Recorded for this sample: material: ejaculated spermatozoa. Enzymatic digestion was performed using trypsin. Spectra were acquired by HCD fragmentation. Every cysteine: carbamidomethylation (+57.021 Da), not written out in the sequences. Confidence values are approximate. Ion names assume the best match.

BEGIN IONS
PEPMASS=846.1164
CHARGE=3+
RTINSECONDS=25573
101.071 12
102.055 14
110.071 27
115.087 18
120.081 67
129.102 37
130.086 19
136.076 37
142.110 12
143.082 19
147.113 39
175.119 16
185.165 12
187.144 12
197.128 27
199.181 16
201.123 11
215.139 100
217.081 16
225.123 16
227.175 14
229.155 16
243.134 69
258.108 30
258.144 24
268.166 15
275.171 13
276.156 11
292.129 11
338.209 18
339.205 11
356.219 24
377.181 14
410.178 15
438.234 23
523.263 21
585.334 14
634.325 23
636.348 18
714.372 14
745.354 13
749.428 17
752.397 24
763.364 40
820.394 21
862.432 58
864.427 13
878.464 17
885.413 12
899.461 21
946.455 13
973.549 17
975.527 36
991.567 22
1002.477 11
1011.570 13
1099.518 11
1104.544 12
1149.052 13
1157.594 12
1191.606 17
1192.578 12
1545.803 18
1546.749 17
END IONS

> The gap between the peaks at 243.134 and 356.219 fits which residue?
With a residue mass of 113.084, leucine or isoleucine (L/I) matches the gap of 113.085.

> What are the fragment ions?
- 102.055: a1
- 110.071: Imm-H
- 129.102: y1-H2O
- 130.086: y1-NH3
- 147.113: y1
- 199.181: IL-CO internal
- 201.123: LS internal
- 215.139: a2
- 217.081: SE internal
- 225.123: b2-H2O
- 227.175: IL internal
- 243.134: b2
- 258.144: y2-H2O
- 276.156: y2
- 338.209: b3-H2O
- 356.219: b3
- 410.178: SNAH internal
- 634.325: y5
- 745.354: y6-H2O
- 763.364: y6
- 862.432: y7
- 878.464: b8
- 973.549: b9-H2O
- 975.527: y8
- 991.567: b9
- 1104.544: y9
- 1191.606: y10
- 1545.803: y14

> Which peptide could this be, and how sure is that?
EILLSNAHIPSVASEIVENMLEK
Estimated confidence: very strong

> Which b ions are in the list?
b2, b3, b8 and b9.

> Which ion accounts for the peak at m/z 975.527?
The annotation at m/z 975.527 is y8, which stands for the last 8 residues (IVENMLEK), charge 1+.

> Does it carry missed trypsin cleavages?
No, none.